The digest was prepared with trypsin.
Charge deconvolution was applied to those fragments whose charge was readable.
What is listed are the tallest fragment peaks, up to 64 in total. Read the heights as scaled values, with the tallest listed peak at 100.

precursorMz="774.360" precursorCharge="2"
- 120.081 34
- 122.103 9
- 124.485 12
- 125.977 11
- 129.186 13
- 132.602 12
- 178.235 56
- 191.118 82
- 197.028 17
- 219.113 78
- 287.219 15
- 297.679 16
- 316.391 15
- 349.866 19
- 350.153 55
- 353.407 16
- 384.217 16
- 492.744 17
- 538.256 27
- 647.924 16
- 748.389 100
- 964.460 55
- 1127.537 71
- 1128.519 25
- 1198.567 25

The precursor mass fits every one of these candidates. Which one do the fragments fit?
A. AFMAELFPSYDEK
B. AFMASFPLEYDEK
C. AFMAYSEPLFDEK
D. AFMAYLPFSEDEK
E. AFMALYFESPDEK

AFMAYSEPLFDEK, choice C.

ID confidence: almost certain, 99%
Marked peaks:
- 538.256: y_4+
- 748.389: y_6+
- 964.460: y_8+
- 1127.537: y_9+
- 1198.567: y_10+
- 219.113: b_2+
- 350.153: b_3+
- 191.118: a_2+
- 120.081: immonium F